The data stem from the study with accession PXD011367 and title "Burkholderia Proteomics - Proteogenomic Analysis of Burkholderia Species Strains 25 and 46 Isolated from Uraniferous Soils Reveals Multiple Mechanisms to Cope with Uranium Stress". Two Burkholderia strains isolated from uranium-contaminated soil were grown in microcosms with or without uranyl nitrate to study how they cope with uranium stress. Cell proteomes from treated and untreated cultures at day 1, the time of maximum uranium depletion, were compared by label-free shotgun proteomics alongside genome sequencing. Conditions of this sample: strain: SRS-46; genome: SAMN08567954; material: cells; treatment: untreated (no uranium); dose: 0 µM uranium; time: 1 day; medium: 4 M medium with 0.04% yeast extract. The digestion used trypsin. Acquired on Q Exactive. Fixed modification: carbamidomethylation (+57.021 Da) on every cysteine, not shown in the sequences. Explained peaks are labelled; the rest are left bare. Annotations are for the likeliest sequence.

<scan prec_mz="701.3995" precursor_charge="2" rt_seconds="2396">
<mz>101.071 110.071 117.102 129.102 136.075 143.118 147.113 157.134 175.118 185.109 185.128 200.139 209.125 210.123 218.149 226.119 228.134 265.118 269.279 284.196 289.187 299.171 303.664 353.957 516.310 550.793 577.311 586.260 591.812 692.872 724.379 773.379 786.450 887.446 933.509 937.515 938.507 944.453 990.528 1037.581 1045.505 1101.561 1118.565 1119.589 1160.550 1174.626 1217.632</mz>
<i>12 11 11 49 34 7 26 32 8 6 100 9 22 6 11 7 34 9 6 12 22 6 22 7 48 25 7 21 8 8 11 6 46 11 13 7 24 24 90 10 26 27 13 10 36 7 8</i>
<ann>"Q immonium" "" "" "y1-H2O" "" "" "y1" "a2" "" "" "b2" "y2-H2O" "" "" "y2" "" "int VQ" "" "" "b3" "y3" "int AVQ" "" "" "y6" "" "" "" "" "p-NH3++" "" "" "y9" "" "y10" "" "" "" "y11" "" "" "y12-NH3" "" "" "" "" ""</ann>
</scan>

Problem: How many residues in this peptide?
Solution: Number of residues: 15.

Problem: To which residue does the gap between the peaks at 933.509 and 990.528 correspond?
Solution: The gap comes to 57.019. The residue that fits is glycine (G), residue mass 57.021.

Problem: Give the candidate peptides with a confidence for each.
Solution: IAVQGFGNVGGIAAK
Estimated confidence: firm, 99%
Lower-ranked matches: none

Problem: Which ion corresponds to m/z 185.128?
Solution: m/z 185.128 is assigned as b2, that is, the first 2 residues (IA), charge 1+.

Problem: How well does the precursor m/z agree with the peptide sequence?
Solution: Using the theoretical m/z of 701.3961, one obtains an error of +4.9 ppm.

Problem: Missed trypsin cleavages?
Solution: No.

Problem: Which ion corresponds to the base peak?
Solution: The peak at m/z 185.128 is the ion b2, which here means the first 2 residues (IA), charge 1+.